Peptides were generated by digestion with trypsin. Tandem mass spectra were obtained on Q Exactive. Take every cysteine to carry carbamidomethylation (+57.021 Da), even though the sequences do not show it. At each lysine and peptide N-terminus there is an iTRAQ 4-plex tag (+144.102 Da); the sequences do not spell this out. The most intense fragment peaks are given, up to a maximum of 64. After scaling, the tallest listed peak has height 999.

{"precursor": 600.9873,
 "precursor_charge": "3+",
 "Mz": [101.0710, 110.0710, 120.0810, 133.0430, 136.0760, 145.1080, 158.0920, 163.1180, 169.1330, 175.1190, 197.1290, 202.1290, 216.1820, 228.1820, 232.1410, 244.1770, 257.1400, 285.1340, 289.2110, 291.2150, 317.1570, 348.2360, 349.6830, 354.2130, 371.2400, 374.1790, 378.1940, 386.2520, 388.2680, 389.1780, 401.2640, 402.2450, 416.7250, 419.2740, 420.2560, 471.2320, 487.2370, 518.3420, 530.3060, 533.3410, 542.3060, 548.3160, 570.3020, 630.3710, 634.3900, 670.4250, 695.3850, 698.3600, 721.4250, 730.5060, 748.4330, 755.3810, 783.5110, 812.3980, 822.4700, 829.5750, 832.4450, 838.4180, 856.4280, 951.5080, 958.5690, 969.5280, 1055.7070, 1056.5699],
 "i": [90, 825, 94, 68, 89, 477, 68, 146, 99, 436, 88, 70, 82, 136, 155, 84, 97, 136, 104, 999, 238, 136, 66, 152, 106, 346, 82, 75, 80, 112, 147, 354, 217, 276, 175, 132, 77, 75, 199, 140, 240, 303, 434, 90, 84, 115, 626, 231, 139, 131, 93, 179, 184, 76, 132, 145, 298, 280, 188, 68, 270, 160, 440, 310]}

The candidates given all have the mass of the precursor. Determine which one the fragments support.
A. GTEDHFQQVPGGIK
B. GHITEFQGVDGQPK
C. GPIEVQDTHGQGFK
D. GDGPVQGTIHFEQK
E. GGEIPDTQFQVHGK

The answer is GDGPVQGTIHFEQK, option D. Matches (b and y ions) = 3 for A, 3 for B, 2 for C, 14 for D and 3 for E.

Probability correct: 99%
Assigned peaks: [(291.2150, "y1"), (110.0710, "Imm-H"), (695.3850, "y4"), (145.1080, "cleaved tag"), (570.3020, "b5"), (402.2450, "y2-17"), (374.1790, "b3"), (548.3160, "y3"), (832.4450, "y5"), (838.4180, "b8-18"), (419.2740, "y2"), (542.3060, "a5"), (317.1570, "b2"), (698.3600, "b6"), (416.7250, "y5(2+)"), (530.3060, "y3-18"), (856.4280, "b8"), (755.3810, "b7"), (401.2640, "y2-18"), (285.1340, "int(HF)"), (471.2320, "b4"), (169.1330, "int(PV-28)"), (257.1400, "int(HF-28)"), (120.0810, "Imm-F"), (101.0710, "Imm-Q"), (197.1290, "int(PV)"), (202.1290, "b1"), (951.5080, "b9-18")]